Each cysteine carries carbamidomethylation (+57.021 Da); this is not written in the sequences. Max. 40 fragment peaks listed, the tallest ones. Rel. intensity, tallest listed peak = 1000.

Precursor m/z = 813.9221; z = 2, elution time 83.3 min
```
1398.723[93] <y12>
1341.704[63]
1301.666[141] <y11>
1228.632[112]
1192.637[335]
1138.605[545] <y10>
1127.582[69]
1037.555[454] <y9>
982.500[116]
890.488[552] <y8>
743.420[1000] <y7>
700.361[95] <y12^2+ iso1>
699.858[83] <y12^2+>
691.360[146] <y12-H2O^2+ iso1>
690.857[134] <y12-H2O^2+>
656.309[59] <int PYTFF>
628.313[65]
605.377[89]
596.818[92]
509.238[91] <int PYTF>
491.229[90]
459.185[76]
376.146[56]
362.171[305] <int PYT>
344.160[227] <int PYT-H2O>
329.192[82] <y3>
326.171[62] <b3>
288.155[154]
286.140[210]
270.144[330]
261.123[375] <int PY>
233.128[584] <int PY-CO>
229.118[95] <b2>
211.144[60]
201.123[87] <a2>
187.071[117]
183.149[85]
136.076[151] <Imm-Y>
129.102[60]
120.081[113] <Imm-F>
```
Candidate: IDPYTFFPFGLGPR (confidence 99%)
Modified residues: none
Calculated monoisotopic mass: 1625.8242 Da
Precursor mass error: +3.3 ppm
Backbone bonds with an ion: 7 of 13
Protein match: Cytochrome P450 (PSYICH_LOCUS13321, A0A9P0DC31)
Position in protein: 434-447
Measured neutral mass: 1625.830 Da

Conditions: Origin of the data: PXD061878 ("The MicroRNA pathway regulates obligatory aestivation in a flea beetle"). Organism of origin: Psylliodes chrysocephalus. Sample conditions: material: whole body, adult females (pool of 4). Digestion of the proteins employed trypsin. Instrument: Q Exactive; fragmentation: HCD.